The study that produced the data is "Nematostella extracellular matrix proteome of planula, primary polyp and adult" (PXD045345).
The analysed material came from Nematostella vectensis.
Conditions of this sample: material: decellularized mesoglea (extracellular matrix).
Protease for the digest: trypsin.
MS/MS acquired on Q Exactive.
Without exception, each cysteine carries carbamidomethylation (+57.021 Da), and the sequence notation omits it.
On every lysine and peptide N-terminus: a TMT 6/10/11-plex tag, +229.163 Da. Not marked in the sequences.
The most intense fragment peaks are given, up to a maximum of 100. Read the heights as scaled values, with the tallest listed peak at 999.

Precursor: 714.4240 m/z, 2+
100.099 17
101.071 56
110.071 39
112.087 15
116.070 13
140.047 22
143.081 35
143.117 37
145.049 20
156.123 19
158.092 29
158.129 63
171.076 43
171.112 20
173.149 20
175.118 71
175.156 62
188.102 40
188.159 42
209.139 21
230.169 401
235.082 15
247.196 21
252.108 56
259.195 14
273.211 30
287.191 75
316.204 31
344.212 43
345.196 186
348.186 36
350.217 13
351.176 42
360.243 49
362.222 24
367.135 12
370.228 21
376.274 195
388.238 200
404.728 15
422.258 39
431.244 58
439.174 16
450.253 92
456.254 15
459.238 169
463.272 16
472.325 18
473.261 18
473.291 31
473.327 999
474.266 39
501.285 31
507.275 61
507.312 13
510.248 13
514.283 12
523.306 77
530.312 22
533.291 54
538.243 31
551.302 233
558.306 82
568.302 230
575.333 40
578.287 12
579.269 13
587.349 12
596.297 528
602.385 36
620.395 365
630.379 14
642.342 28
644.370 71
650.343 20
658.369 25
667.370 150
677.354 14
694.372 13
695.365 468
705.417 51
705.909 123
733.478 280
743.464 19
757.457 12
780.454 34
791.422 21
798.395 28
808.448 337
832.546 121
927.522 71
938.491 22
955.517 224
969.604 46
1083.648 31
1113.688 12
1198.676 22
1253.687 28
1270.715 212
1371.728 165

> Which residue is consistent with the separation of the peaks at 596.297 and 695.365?
That is a gap of 99.068, so it matches valine (V) (residue mass 99.068).

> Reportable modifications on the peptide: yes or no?
None to report.

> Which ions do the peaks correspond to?
376.274 → y1 +K
473.327 → y2 +P
620.395 → y3 +F
733.478 → y4 +I
832.546 → y5 +V
969.604 → y6 +H
1083.648 → y7 +N
345.196 → b1 +D
459.238 → b2 +N
596.297 → b3 +H
695.365 → b4 +V
348.186 → b4++
808.448 → b5 +I
404.728 → b5++
955.517 → b6 +F
602.385 → y3-H2O
578.287 → b3-H2O
579.269 → b3-NH3
677.354 → b4-H2O
791.422 → b5-NH3
938.491 → b6-NH3
431.244 → a2
568.302 → a3
667.370 → a4
780.454 → a5
927.522 → a6
705.417 → precursor-H2O++
705.909 → precursor-NH3++
252.108 → internal-NH
350.217 → internal-HVI
351.176 → internal-NHV
110.071 → immonium H
230.169 → cleaved tag

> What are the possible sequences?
{"DNHVIFPK": "99%"}

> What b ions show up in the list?
b1, b2, b3, b4, b5 and b6.

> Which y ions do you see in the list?
y1, y2, y3, y4, y5, y6 and y7.

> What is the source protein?
Uncharacterized protein (NEMVEDRAFT_v1g245862, A7SKF1), residues 99 to 106.